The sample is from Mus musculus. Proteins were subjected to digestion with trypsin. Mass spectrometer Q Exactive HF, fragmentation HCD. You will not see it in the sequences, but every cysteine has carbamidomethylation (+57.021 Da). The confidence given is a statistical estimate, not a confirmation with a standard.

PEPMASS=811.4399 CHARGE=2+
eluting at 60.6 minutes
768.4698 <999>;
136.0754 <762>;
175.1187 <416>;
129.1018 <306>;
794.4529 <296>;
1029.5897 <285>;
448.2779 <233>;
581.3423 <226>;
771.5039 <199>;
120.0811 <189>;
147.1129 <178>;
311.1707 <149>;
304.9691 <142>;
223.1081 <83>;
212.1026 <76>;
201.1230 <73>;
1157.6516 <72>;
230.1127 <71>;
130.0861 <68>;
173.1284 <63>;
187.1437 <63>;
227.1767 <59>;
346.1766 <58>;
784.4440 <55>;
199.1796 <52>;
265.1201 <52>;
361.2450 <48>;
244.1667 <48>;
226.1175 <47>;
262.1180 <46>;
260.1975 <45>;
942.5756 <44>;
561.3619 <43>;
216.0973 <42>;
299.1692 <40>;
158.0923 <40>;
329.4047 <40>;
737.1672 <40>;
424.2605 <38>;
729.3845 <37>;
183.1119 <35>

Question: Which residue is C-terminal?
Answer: Lysine, symbol K.

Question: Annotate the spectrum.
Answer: 147.1129: y1 +K; 260.1975: y2 +I; 361.2450: y3 +T; 448.2779: y4 +S; 561.3619: y5 +I; 771.5039: y7 +PL; 1029.5897: y10 +SGN; 1157.6516: y11 +Q; 201.1230: b2 +LS; 129.1018: y1-H2O; 130.0861: y1-NH3; 183.1119: b2-H2O; 346.1766: b3-H2O; 173.1284: a2; 136.0754: imm Y

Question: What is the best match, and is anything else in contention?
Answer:
1) LSYTQSGNPLISTIK (99%)

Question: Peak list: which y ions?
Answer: y1, y2, y3, y4, y5, y7, y10 and y11.